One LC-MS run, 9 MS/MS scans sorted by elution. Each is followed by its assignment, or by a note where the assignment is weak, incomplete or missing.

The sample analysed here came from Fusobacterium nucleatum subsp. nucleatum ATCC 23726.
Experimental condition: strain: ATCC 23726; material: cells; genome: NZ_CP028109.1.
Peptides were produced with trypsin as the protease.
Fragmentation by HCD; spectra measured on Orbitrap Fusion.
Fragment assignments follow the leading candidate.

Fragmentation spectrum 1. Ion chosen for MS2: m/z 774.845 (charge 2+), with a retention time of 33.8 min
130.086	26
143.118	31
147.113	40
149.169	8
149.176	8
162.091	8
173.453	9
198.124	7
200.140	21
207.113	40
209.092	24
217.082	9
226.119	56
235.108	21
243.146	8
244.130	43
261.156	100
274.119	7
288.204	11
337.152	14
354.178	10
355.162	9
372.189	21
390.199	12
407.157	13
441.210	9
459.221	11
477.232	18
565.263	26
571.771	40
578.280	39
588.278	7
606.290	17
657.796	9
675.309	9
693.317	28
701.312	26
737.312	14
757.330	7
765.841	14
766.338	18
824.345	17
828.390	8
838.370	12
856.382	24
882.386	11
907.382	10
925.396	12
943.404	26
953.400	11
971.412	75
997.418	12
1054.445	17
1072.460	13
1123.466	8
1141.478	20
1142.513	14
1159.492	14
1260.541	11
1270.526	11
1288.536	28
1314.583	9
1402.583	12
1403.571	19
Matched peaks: [(261.156, "y2"), (971.412, "b9"), (244.130, "y2-17"), (147.113, "y1"), (571.771, "y10^2"), (207.113, "a2"), (578.280, "y5"), (693.317, "b7"), (1288.536, "b12"), (943.404, "y8"), (130.086, "y1-17"), (701.312, "y13^2"), (856.382, "b8"), (235.108, "b2"), (372.189, "y3-18"), (200.140, "internal GK(me)"), (1141.478, "b11-18"), (477.232, "y4"), (766.338, "p-17^2"), (606.290, "b6"), (1054.445, "b10-18"), (765.841, "p-18^2"), (1159.492, "b11"), (407.157, "b4"), (1072.460, "b10"), (838.370, "b8-18"), (1402.583, "b13"), (390.199, "y3"), (925.396, "y8-18"), (953.400, "b9-18"), (1270.526, "b12-18"), (459.221, "y4-18"), (1260.541, "a12"), (1314.583, "y12"), (675.309, "b7-18"), (217.082, "internal DT"), (657.796, "y12^2"), (243.146, "y2-18"), (828.390, "a8"), (274.119, "b3-18"), (588.278, "b6-18")]
Interpretation: FSGDGK(me)SYDTSENK, probable

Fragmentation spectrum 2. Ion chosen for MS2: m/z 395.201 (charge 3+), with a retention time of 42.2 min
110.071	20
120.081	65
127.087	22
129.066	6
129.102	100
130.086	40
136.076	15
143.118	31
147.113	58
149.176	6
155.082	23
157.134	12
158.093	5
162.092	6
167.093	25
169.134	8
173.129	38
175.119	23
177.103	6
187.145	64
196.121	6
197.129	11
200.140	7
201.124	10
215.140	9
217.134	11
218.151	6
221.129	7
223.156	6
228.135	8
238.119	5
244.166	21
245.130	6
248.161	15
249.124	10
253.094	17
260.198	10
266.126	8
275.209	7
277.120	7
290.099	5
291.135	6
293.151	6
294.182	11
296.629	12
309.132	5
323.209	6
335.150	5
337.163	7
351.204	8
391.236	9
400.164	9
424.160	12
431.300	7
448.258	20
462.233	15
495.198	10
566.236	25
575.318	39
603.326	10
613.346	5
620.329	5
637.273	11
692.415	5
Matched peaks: [(129.102, "y1-18"), (120.081, "imm(F)"), (147.113, "y1"), (130.086, "y1-17"), (566.236, "b5"), (448.258, "y4"), (110.071, "imm(H)"), (424.160, "internal H(cam)ND"), (294.182, "y2"), (637.273, "b6"), (495.198, "internal AH(cam)ND"), (391.236, "y3"), (228.135, "internal AVG"), (337.163, "b3"), (196.121, "y3^2")]
Interpretation: AAH(cam)NDAVGPFK, favoured; or (cam)-AAHNDAVGPFK, outside chance
The peaks do not settle the modification site.

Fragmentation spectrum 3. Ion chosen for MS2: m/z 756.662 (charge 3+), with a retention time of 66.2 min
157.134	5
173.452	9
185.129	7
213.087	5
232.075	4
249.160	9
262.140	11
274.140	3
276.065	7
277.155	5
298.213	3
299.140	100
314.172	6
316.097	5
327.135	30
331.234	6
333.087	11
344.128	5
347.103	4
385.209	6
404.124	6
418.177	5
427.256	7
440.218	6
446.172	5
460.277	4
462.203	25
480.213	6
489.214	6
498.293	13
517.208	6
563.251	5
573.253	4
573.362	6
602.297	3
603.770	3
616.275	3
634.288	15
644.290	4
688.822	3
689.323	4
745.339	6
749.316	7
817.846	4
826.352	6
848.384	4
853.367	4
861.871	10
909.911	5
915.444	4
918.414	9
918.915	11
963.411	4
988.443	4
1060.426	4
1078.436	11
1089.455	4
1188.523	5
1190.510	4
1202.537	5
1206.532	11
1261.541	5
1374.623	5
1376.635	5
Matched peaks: [(861.871, "y13^2"), (1261.541, "y10"), (853.367, "y13-17^2"), (988.443, "b8-18")]
Interpretation: SPWSSWQFGANYMYSNWR isolated at M+1, uncertain

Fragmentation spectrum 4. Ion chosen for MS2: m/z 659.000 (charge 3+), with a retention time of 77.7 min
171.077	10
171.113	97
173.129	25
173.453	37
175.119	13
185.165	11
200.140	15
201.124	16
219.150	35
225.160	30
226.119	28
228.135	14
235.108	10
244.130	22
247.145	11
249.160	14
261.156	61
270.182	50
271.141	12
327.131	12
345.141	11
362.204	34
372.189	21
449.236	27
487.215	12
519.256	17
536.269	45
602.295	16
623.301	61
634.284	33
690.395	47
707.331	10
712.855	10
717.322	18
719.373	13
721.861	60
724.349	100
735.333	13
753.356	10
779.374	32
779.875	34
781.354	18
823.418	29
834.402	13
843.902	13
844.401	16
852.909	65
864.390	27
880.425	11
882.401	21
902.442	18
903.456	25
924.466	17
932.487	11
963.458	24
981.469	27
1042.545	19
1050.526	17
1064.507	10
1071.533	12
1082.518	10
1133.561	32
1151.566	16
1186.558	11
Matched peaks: [(724.349, "y7"), (171.113, "b2"), (852.909, "y16^2"), (623.301, "y6"), (261.156, "y2"), (721.861, "y14^2"), (270.182, "b3"), (536.269, "y5"), (219.150, "internal VF-28"), (779.875, "y15^2 13C"), (362.204, "y3"), (779.374, "y15^2"), (449.236, "y4"), (244.130, "y2-17"), (902.442, "y17^2"), (844.401, "y16-17^2"), (843.902, "y16-18^2"), (247.145, "internal VF"), (712.855, "y14-18^2")]
Interpretation: GLVFN(deam)GGKDFTITSSSTNK isolated at M+1, probable

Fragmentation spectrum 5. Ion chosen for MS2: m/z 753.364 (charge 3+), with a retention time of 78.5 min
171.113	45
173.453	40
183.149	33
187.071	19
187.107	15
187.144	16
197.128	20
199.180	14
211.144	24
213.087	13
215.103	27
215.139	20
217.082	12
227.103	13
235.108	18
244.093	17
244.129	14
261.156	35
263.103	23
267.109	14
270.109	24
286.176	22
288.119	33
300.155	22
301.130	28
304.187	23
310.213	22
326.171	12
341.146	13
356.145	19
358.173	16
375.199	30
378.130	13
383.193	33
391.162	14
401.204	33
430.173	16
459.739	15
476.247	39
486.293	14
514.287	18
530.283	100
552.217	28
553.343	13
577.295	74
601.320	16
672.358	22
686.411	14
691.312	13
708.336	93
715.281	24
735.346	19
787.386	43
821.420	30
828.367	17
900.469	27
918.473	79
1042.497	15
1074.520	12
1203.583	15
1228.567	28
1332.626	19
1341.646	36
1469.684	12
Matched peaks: no assignments
Interpretation: unassigned

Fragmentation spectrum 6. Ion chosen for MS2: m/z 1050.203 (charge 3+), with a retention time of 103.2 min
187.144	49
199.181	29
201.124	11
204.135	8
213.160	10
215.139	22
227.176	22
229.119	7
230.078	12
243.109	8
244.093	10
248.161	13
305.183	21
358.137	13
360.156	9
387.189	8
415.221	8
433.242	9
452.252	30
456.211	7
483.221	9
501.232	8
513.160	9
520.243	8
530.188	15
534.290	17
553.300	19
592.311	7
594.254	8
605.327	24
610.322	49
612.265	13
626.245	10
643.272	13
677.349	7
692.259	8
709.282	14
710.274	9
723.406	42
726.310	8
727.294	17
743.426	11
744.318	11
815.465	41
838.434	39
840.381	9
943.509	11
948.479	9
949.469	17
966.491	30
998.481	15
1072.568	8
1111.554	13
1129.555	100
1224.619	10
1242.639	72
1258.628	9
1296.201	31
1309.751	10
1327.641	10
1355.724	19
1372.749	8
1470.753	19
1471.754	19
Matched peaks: [(815.465, "y8"), (199.181, "a2"), (605.327, "y6"), (227.176, "b2"), (1355.724, "b12-17"), (534.290, "y5"), (248.161, "y2"), (1258.628, "y12"), (433.242, "y4"), (1072.568, "y10"), (1372.749, "b12")]
Interpretation: LLEFGLSEDRIVGIEAM(ox)GEEQPIATNATK isolated at M+1, probable

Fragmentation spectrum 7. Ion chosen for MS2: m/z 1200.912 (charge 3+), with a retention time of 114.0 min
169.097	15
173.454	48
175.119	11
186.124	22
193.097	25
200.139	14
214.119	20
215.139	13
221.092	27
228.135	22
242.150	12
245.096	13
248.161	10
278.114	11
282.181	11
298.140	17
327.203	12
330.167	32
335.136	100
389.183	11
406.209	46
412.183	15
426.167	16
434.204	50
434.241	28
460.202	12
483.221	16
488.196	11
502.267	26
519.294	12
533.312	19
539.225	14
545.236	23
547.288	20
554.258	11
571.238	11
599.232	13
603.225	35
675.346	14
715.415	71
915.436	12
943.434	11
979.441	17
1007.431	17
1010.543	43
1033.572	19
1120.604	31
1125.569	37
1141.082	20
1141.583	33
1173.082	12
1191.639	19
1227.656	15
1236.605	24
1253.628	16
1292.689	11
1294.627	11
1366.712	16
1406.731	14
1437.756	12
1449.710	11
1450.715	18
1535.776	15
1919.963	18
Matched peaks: [(335.136, "b3"), (715.415, "y6"), (434.204, "b4"), (406.209, "a4"), (1010.543, "y9"), (1125.569, "y10"), (603.225, "internal PM(ox)GWD"), (434.241, "y3"), (221.092, "b2"), (193.097, "a2"), (1236.605, "y11-17"), (547.288, "b5"), (1919.963, "y18"), (298.140, "internal PAE"), (1253.628, "y11"), (1366.712, "y12"), (483.221, "internal PAENA"), (412.183, "internal PAEN"), (675.346, "b6"), (1437.756, "y13"), (327.203, "internal NVL"), (519.294, "a5"), (554.258, "internal PAENAA"), (282.181, "internal LPA"), (488.196, "internal PM(ox)GW"), (248.161, "y2")]
Interpretation: GYNVLQPM(ox)GWDSFGLPAENAAIQN(deam)GTHPAIWTK, probable

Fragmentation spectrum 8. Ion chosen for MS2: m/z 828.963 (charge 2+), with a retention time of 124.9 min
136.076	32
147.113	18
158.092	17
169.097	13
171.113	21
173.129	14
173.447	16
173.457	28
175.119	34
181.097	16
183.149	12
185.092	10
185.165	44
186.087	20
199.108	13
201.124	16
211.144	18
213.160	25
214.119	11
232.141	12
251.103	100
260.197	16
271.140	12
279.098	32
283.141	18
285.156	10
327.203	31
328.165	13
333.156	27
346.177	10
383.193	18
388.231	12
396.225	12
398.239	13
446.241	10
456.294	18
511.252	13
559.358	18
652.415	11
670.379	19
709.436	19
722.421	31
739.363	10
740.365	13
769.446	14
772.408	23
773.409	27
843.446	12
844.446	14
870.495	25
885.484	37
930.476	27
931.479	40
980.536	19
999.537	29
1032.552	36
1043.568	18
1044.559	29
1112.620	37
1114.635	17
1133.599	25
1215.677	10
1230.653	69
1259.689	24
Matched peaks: [(185.165, "a2"), (1112.620, "y10"), (327.203, "b3"), (999.537, "y9"), (333.156, "internal NAF"), (870.495, "y8"), (213.160, "b2"), (1259.689, "y11"), (670.379, "y6"), (147.113, "y1"), (260.197, "y2"), (769.446, "y7"), (398.239, "b4"), (285.156, "internal VNA"), (446.241, "internal NAFL")]
Interpretation: LVNAFLETVED(-h2o)ALLK, favoured; or LVNAFLETVE(-h2o)DALLK, outside chance
The peaks do not settle the modification site.

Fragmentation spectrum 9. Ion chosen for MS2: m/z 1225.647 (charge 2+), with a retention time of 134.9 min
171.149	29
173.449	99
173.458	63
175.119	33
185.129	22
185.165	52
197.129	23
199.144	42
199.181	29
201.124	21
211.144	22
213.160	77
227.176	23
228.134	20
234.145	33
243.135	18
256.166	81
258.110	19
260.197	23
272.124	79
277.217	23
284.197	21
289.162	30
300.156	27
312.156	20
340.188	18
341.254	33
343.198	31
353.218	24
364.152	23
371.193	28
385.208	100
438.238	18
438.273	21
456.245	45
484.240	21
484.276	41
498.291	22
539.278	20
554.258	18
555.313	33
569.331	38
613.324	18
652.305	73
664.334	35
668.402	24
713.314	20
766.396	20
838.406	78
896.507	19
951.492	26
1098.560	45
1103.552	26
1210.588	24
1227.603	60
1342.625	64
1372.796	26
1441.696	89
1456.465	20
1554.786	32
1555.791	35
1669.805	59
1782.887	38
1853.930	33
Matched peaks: [(385.208, "b4"), (1441.696, "y13"), (272.124, "internal VGD"), (838.406, "y8"), (213.160, "b2"), (652.305, "y6"), (1342.625, "y12"), (1227.603, "y11"), (1669.805, "y15"), (185.165, "a2"), (1098.560, "y10"), (484.276, "b5"), (1782.887, "y16"), (1555.791, "y14 13C"), (1853.930, "y17"), (175.119, "y1"), (1554.786, "y14"), (289.162, "y3"), (371.193, "internal VGDV"), (300.156, "internal ALD"), (951.492, "y9"), (668.402, "b7"), (364.152, "internal SFE"), (185.129, "internal LA"), (201.124, "internal LS"), (284.197, "internal VLA"), (896.507, "b9")]
Interpretation: IVGDVLALDIVDEFLSVSFEGGR, probable; or IVGDVLALDIVDEFLVSSFEGGR, outside chance
The fragments do not clearly separate these candidates.